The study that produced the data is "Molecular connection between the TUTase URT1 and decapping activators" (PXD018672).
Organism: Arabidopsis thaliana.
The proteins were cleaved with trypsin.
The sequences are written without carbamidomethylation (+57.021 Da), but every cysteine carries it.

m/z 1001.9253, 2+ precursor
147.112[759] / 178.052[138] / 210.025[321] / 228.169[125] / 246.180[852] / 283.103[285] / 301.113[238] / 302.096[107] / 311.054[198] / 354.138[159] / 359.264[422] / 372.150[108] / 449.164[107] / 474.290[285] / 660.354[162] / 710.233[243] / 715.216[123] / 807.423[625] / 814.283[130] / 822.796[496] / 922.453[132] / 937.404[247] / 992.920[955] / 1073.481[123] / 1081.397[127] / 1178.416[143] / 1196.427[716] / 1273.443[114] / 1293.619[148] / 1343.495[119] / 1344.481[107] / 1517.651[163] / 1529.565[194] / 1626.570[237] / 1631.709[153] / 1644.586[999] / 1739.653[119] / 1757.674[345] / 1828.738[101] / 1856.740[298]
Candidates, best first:
1) EGNANSDEIEDFGEDIVK with a sodium ion in place of a proton (+21.982 Da); the site is not settled	0.90
Explained peaks: 147.112 -> y1 | 228.169 -> y2-H2O | 246.180 -> y2 | 283.103 -> b3-H2O | 301.113 -> b3 | 302.096 -> internal-GED | 354.138 -> b4-H2O | 359.264 -> y3 | 372.150 -> b4 | 449.164 -> internal-EDFG | 474.290 -> y4 | 660.354 -> y6 | 710.233 -> b7 | 807.423 -> y7 | 922.453 -> y8 | 937.404 -> y17²⁺ | 992.920 -> precursor-H2O²⁺ | 1081.397 -> b10 | 1178.416 -> b11-H2O | 1196.427 -> b11 | 1293.619 -> y11 | 1343.495 -> b12 | 1517.651 -> y13 | 1529.565 -> b14 | 1626.570 -> b15-H2O | 1631.709 -> y14 | 1644.586 -> b15 | 1739.653 -> b16-H2O | 1757.674 -> b16 | 1828.738 -> a17 | 1856.740 -> b17